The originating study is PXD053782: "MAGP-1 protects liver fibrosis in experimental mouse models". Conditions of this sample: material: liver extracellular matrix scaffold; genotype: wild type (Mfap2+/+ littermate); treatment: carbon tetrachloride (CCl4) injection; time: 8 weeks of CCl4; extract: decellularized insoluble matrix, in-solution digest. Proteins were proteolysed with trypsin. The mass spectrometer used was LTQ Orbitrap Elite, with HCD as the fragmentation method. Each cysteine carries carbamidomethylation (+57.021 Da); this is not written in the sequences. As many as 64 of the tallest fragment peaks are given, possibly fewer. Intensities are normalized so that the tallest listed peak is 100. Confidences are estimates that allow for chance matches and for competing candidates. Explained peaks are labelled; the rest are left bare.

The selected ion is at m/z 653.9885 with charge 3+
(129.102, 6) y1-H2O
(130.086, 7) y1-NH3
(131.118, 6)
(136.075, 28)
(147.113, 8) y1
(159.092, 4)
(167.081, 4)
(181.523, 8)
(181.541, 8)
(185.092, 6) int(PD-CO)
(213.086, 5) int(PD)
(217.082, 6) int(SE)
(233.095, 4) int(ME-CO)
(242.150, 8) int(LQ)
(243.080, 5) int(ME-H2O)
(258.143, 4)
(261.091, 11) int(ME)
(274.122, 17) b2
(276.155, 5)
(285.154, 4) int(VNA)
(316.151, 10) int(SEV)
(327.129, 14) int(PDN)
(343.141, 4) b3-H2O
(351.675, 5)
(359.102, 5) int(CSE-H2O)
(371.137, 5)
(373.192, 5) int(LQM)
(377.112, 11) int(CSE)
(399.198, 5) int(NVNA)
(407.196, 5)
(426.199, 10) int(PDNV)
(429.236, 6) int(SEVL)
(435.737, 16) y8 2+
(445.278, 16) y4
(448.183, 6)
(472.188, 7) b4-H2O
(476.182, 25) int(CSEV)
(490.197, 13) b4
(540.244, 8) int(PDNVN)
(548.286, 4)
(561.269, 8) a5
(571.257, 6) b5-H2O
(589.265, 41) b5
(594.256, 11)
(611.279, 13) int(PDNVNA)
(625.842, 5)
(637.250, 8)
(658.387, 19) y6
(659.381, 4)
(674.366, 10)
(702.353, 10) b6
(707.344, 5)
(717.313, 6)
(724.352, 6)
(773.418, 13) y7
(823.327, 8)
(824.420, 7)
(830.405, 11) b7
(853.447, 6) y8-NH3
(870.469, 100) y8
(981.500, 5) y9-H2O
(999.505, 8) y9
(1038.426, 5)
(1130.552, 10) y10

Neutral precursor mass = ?
1958.944 Da; that is (m/z − 1.00728) times 3.

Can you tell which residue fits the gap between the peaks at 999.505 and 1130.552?
Gap 131.047: methionine (M), residue mass 131.040.

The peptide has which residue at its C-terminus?
Lysine, symbol K.

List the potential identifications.
ICSEVLQMEPDNVNALK 0.99
Another precursor seems to contribute: YPIEHGIITNWDDMEK/3 at m/z 654.31, with 276.155 y2, 407.196 y3, 637.250 y5, 823.327 y6, 1038.426 y8